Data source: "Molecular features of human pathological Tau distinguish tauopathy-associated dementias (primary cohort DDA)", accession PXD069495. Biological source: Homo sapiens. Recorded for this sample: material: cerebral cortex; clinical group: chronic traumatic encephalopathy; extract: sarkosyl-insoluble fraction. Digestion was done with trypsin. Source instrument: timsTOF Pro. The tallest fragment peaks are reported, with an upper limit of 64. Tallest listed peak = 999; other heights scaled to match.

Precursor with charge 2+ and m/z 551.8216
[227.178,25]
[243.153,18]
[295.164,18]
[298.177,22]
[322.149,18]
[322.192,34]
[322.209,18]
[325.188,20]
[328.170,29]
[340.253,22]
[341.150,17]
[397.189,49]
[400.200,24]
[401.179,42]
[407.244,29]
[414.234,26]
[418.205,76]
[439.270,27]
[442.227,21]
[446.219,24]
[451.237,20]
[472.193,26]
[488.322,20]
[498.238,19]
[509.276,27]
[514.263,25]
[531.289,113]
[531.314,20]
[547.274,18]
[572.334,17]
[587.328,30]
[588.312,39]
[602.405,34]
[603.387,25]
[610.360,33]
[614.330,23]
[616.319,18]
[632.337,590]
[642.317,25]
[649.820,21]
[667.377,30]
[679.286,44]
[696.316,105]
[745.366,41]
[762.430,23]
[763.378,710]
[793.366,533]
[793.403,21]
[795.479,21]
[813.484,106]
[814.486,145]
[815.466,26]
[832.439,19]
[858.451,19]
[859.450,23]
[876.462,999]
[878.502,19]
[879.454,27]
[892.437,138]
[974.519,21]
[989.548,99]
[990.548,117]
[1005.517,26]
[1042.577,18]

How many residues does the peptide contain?
A total of 9 residues.

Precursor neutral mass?
1101.629 Da; that is (m/z − 1.00728) times 2.

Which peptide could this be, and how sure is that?
IILMTLQDR
Conf.: very high, 99%

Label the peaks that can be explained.
418.21 y3 | 531.29 y4 | 632.34 y5 | 763.38 y6 | 876.46 y7 | 989.55 y8 | 227.18 b2 | 813.48 b7 | 401.18 y3-NH3 | 514.26 y4-NH3 | 614.33 y5-H2O | 745.37 y6-H2O | 858.45 y7-H2O | 795.48 b7-H2O | 990.55 y8 M+1

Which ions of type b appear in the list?
b2 and b7.

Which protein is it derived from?
NADP-dependent malic enzyme, mitochondrial (ME3, Q16798), residues 108 to 116.

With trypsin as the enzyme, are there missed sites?
Count: 0.